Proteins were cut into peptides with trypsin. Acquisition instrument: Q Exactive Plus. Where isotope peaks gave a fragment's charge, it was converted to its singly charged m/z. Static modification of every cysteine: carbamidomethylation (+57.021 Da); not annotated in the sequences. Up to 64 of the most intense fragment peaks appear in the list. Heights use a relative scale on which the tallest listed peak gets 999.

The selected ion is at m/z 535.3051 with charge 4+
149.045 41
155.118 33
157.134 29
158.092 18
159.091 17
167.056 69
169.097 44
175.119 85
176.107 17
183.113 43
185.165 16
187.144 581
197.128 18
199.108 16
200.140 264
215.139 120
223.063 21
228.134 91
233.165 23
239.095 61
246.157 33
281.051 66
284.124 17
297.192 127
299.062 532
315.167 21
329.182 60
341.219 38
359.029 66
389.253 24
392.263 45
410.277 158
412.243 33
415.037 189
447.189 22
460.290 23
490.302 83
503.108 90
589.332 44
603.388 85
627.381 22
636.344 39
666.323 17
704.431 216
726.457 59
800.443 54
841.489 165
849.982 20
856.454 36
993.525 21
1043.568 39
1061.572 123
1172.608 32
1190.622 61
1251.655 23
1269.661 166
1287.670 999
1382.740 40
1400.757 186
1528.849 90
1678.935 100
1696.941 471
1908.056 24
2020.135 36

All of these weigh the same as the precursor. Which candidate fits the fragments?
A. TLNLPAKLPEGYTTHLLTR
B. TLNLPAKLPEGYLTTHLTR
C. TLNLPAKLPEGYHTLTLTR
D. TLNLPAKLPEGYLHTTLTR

C fits best. Count the b and y ions that match: 12 for A, 13 for B, 15 for C and 13 for D.

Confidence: 99%
Annotation:
158.092: y1-NH3
169.097: internal PA
175.119: y1
187.144: a2
197.128: b2-H2O
200.140: internal AK
215.139: b2
228.134: internal LN
284.124: internal PEG
297.192: internal PAK
329.182: b3
341.219: internal LNL
389.253: y3
410.277: internal LPAK
412.243: y7-H2O++
447.189: internal PEGY
490.302: y4
603.388: y5
704.431: y6
800.443: y14++
841.489: y7
1043.568: y9-H2O
1061.572: y9
1172.608: y10-H2O
1190.622: y10
1269.661: y11-H2O
1287.670: y11
1382.740: y12-H2O
1400.757: y12
1528.849: y13
1678.935: y15-H2O
1696.941: y15
2020.135: y18-NH3